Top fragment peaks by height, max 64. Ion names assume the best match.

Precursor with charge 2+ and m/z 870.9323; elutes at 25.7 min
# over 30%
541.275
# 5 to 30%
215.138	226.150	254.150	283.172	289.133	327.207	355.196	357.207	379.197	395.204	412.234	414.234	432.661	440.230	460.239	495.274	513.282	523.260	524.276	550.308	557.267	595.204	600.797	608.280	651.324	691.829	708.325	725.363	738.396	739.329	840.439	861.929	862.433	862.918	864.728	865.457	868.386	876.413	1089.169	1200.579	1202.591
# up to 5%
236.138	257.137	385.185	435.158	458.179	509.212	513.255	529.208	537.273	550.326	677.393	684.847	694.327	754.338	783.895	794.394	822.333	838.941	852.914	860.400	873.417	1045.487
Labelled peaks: 236.14 (b3-H2O) | 254.15 (b3) | 385.19 (int. WTP) | 412.23 (a4) | 440.23 (b4) | 460.24 (y4) | 513.28 (a5) | 523.26 (b5-H2O) | 541.28 (b5) | 600.80 (y11^2) | 651.32 (y12^2) | 708.33 (y6) | 838.94 (parent-CH4SO^2) | 861.93 (parent-H2O^2) | 862.43 (parent-H2O^2 13C) | 865.46 (b8) | 876.41 (y8) | 1200.58 (y11)
Ranked matches:
1. GPVWTPVQPATM(ox)PSEK (90%)
Formula: C78H121N19O24S
Precursor error: -3.0 ppm
Intensity explained: 55%
Protein match: NADPH-dependent aldehyde reductase 1, chloroplastic-like (LOC101505375, A0A1S2YP40)
Protein positions: 228-243
Species: Cicer arietinum
Peptide ends: one end was not made by the enzyme

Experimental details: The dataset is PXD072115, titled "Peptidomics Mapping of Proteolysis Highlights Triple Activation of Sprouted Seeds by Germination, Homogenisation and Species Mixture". Instrument for these spectra: timsTOF Pro.